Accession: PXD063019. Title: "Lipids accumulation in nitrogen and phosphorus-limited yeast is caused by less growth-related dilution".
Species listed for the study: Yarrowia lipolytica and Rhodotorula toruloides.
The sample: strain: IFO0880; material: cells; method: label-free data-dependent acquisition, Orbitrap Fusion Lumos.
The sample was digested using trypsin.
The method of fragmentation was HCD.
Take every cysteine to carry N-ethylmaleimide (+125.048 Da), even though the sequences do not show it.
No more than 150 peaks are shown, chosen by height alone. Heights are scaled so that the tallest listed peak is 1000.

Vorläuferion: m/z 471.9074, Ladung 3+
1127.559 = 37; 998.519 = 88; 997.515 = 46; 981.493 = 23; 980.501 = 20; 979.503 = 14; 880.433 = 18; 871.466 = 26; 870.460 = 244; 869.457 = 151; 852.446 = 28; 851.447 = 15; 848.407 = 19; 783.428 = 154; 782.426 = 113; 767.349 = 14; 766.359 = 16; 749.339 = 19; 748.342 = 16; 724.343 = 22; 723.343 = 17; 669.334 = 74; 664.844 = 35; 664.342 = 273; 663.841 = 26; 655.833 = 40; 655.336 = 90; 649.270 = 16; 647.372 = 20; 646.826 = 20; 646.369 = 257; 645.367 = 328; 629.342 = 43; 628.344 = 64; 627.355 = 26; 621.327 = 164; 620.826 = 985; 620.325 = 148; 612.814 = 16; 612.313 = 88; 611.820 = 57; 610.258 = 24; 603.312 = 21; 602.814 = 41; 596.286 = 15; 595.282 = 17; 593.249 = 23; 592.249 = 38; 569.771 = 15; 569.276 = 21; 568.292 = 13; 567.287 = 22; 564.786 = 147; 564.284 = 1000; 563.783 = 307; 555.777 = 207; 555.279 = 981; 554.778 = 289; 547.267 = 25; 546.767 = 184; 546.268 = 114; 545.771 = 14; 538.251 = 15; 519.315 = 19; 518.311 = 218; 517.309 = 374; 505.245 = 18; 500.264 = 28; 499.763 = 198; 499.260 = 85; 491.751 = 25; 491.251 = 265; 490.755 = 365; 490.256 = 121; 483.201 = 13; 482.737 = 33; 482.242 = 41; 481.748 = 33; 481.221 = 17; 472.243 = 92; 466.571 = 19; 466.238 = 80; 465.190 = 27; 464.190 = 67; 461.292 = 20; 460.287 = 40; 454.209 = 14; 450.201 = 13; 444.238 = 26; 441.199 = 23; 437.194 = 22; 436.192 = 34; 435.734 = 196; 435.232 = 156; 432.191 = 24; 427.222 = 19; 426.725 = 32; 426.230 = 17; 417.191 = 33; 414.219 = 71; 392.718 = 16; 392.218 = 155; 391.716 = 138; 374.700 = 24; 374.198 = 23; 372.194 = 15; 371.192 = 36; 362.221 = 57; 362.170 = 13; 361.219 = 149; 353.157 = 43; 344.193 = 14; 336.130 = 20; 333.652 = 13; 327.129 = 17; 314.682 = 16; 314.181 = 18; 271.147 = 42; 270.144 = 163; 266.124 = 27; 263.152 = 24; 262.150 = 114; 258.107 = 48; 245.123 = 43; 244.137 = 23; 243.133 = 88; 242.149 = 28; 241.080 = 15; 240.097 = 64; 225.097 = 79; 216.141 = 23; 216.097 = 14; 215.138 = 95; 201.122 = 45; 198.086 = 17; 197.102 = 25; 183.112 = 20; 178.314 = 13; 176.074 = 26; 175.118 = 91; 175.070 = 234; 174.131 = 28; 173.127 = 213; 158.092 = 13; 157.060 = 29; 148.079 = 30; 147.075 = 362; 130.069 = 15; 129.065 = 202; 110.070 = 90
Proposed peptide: SSIEQSHQGVVSR (very high)
Calculated mass: 1412.7008 Da
Mass error: -0.3 ppm
Intensity explained: 41%
Bond coverage: 12 of 12
Ion assignments:
175.118	y1
262.150	y2
361.219	y3
460.287	y4
517.309	y5
645.367	y6
782.426	y7
391.716	y7^2
869.457	y8
435.232	y8^2
997.515	y9
499.260	y9^2
563.783	y10^2
620.325	y11^2
663.841	y12^2
175.070	b2
158.092	y1-NH3
245.123	y2-NH3
344.193	y3-NH3
627.355	y6-H2O
628.344	y6-NH3
314.181	y6-H2O^2
851.447	y8-H2O
426.230	y8-H2O^2
979.503	y9-H2O
490.256	y9-H2O^2
554.778	y10-H2O^2
157.060	b2-H2O
270.144	b3-H2O
147.075	a2
173.127	int(SI-CO)
183.112	int(SI-H2O)
197.102	int(SH-CO)
198.086	int(QS-H2O)
201.122	int(SI)
215.138	int(IE-CO)
216.097	int(QS)
225.097	int(SH)
240.097	int(EQ-H2O)
243.133	int(IE)
258.107	int(EQ)
266.124	int(HQ)
353.157	int(QSH)
371.192	int(IEQ)
110.070	imm H
148.079	a2+i
174.131	int(SI-CO)+i
176.074	b2+i
216.141	int(IE-CO)+i
244.137	int(IE)+i
263.152	y2+i
271.147	b3-H2O+i
362.221	y3+i
372.194	int(IEQ)+i
461.292	y4+i
518.311	y5+i
519.315	y5+2i
629.342	y6-NH3+i
646.369	y6+i
647.372	y6+2i